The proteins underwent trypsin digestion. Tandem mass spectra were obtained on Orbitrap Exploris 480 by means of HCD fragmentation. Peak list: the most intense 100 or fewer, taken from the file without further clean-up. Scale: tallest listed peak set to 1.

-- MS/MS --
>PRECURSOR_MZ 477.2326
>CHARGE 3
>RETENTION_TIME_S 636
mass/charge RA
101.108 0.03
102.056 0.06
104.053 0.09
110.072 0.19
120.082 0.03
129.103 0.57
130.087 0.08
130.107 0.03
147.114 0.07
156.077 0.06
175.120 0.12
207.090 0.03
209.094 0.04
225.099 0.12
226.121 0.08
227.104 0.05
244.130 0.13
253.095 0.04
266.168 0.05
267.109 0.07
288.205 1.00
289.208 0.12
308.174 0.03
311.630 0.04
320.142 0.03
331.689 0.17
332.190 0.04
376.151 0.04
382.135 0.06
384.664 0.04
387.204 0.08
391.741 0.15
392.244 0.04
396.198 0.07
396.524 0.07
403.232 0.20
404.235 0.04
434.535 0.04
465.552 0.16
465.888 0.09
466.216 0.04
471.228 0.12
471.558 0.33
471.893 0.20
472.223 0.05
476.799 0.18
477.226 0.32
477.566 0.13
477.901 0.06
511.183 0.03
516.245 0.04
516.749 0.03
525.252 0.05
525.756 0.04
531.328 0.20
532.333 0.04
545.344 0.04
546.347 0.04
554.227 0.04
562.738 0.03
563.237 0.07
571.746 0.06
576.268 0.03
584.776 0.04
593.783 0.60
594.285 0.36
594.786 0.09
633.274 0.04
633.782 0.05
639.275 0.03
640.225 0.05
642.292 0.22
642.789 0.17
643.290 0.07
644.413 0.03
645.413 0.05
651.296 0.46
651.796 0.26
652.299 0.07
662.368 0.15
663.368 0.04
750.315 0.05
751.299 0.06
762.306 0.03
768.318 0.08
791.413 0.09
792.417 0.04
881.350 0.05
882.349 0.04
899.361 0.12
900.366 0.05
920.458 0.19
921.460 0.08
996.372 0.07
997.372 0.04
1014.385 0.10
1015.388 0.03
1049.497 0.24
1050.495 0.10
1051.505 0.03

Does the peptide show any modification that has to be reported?
Yes. The peptide carries the following: deamidation on N2.

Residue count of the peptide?
Its length is 11 residues.

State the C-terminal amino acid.
It is arginine (R).

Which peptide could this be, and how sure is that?
KN(deam)HEEEMKDLR [high, 99%]

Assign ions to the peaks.
101.108 [a1], 102.056 [imm. E], 104.053 [imm. M], 110.072 [imm. H], 175.120 [y1], 225.099 [N(deam)H-CO internal], 226.121 [b2-H2O], 227.104 [b2-NH3], 244.130 [b2], 253.095 [N(deam)H internal], 266.168 [y4++], 267.109 [HE internal], 288.205 [y2], 289.208 [y2 isotope], 311.630 [b5-NH3++], 320.142 [b5++], 331.689 [y5++], 332.190 [y5++ isotope], 376.151 [b6-NH3++], 382.135 [N(deam)HE internal], 384.664 [b6++], 387.204 [y6-H2O++], 403.232 [y3], 404.235 [y3 isotope], 434.535 [y10+++], 471.228 [p-H2O+++], 471.558 [p-NH3+++], 471.893 [p-NH3+++ isotope], 472.223 [p-NH3+++ 2nd isotope], 511.183 [N(deam)HEE internal], 516.245 [y8-H2O++], 516.749 [y8-H2O++ isotope], 525.252 [y8++], 525.756 [y8++ isotope], 531.328 [y4], 532.333 [y4 isotope], 562.738 [b9-H2O++], 563.237 [b9-NH3++], 571.746 [b9++], 584.776 [y9-H2O++], 593.783 [y9++], 594.285 [y9++ isotope], 594.786 [y9++ 2nd isotope], 639.275 [b5], 642.292 [y10-H2O++], 642.789 [y10-H2O++ isotope], 643.290 [y10-H2O++ 2nd isotope], 651.296 [y10++], 651.796 [y10++ isotope], 652.299 [y10++ 2nd isotope], 662.368 [y5], 663.368 [y5 isotope], 750.315 [b6-H2O], 751.299 [b6-NH3], 768.318 [b6], 791.413 [y6], 792.417 [y6 isotope], 881.350 [b7-H2O], 882.349 [b7-H2O isotope], 899.361 [b7], 900.366 [b7 isotope], 920.458 [y7], 921.460 [y7 isotope], 1049.497 [y8], 1050.495 [y8 isotope], 1051.505 [y8 2nd isotope]